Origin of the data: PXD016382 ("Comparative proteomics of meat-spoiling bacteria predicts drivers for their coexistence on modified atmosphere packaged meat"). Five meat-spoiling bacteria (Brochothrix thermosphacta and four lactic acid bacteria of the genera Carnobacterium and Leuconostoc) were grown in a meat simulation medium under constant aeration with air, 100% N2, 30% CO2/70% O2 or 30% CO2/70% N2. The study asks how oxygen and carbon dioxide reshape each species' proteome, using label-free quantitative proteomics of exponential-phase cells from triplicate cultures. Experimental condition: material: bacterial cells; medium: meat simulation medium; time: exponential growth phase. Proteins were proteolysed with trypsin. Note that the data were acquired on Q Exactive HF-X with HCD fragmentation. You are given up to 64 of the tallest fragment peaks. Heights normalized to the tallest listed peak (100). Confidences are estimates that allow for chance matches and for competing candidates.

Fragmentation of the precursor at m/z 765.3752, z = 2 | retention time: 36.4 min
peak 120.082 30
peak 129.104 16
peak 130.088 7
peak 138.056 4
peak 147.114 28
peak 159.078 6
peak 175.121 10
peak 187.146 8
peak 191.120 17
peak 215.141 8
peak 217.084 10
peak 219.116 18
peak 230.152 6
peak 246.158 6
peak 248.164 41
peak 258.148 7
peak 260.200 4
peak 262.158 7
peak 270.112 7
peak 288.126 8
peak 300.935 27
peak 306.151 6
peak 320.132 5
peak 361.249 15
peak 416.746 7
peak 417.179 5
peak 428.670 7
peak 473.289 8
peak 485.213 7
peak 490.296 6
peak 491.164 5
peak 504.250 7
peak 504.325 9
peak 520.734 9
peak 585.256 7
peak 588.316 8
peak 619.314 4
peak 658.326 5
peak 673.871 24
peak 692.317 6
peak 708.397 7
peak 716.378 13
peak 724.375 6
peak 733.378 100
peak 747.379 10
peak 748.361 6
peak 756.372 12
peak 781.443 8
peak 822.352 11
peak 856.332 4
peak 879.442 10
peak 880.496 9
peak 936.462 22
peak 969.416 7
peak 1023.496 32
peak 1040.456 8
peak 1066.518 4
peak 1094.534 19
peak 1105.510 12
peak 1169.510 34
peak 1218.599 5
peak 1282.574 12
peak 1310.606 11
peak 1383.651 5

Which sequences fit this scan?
{"RNM[Oxidation]TTSDFAEITK": "99%"}

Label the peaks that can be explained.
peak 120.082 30 Imm-F
peak 129.104 16 y(1)-H2O
peak 130.088 7 y(1)-NH3
peak 138.056 4 none
peak 147.114 28 y(1)
peak 159.078 6 none
peak 175.121 10 none
peak 187.146 8 none
peak 191.120 17 none
peak 215.141 8 none
peak 217.084 10 none
peak 219.116 18 none
peak 230.152 6 y(2)-H2O
peak 246.158 6 none
peak 248.164 41 y(2)
peak 258.148 7 none
peak 260.200 4 none
peak 262.158 7 none
peak 270.112 7 none
peak 288.126 8 none
peak 300.935 27 none
peak 306.151 6 none
peak 320.132 5 none
peak 361.249 15 y(3)
peak 416.746 7 none
peak 417.179 5 none
peak 428.670 7 none
peak 473.289 8 none
peak 485.213 7 b(8) 2+
peak 490.296 6 y(4)
peak 491.164 5 none
peak 504.250 7 none
peak 504.325 9 none
peak 520.734 9 b(9) 2+
peak 585.256 7 b(10) 2+
peak 588.316 8 none
peak 619.314 4 none
peak 658.326 5 none
peak 673.871 24 none
peak 692.317 6 b(12) 2+
peak 708.397 7 y(6)
peak 716.378 13 none
peak 724.375 6 none
peak 733.378 100 parent-CH4SO 2+
peak 747.379 10 none
peak 748.361 6 none
peak 756.372 12 parent-H2O 2+
peak 781.443 8 none
peak 822.352 11 b(7)
peak 856.332 4 none
peak 879.442 10 none
peak 880.496 9 none
peak 936.462 22 none
peak 969.416 7 b(8)
peak 1023.496 32 none
peak 1040.456 8 b(9)
peak 1066.518 4 none
peak 1094.534 19 none
peak 1105.510 12 b(10)-CH4SO
peak 1169.510 34 b(10)
peak 1218.599 5 none
peak 1282.574 12 b(11)
peak 1310.606 11 none
peak 1383.651 5 b(12)

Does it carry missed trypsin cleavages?
Missed after R1; count 1.

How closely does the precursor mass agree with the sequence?
Theory gives m/z 765.3669; the error is then +10.9 ppm.